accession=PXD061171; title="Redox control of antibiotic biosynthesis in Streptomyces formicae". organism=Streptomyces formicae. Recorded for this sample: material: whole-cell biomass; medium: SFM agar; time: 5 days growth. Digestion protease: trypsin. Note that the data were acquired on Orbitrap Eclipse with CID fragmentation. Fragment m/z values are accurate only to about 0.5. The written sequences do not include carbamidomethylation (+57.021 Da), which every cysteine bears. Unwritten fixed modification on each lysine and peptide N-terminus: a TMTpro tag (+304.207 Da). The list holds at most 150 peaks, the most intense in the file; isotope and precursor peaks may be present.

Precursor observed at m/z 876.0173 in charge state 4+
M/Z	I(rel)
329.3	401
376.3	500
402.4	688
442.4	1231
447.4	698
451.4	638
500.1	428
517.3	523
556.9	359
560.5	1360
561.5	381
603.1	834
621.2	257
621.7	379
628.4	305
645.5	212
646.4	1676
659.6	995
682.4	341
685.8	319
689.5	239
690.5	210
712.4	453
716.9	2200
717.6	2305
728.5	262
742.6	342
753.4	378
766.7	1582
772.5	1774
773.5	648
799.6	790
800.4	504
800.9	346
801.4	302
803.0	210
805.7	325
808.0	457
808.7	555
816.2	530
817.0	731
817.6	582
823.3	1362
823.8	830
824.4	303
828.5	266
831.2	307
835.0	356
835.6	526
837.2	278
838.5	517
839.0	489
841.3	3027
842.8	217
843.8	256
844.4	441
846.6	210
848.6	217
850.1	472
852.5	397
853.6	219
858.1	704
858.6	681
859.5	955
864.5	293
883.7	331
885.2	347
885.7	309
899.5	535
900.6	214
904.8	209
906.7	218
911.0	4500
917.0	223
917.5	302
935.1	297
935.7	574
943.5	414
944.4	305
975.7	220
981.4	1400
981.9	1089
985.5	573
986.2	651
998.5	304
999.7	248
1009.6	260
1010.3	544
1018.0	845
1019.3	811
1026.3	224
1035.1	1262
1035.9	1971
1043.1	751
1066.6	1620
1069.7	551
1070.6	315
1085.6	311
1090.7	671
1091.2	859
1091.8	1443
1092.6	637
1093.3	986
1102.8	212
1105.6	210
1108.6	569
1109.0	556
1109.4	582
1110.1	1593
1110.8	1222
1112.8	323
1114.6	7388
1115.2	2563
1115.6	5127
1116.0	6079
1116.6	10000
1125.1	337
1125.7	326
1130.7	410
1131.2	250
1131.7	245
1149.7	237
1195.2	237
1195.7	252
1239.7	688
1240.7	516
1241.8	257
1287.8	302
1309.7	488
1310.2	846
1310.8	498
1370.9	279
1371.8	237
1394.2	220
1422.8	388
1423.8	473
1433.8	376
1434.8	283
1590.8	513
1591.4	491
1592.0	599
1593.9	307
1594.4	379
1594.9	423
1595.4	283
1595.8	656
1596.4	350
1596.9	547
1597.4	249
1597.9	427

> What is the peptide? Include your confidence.
* AALPDKIDVTISANLEENDKK | confident, 99%

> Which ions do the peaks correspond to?
376.3 -> b_1, 442.4 -> y_2²⁺, 447.4 -> b_2, 451.4 -> y_1, 560.5 -> b_3, 561.5 -> b_3+i, 603.1 -> b_6²⁺, 659.6 -> b_7²⁺, 716.9 -> b_8²⁺, 766.7 -> b_9²⁺ or y_15³⁺, 772.5 -> b_5, 773.5 -> b_5+i, 883.7 -> y_2, 911.0 -> y_16³⁺, 981.4 -> y_18³⁺, 1018.0 -> b_20³⁺, 1019.3 -> y_19³⁺, 1035.1 -> y_13²⁺, 1066.6 -> b_15²⁺, 1112.8 -> y_4, 1370.9 -> y_6, 1371.8 -> y_6+i

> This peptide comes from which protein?
Oligopeptide ABC transporter, periplasmic oligopeptide-binding protein OppA (KY5_5630, A0A291QGG7), residues 267 to 287.

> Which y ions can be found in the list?
y1, y2, y4, y6, y13, y16, y18 and y19.

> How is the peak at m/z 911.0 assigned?
The identity of the m/z 911.0 peak is y_16³⁺: the last 16 residues (KIDVTISANLEENDKK), charge 3+.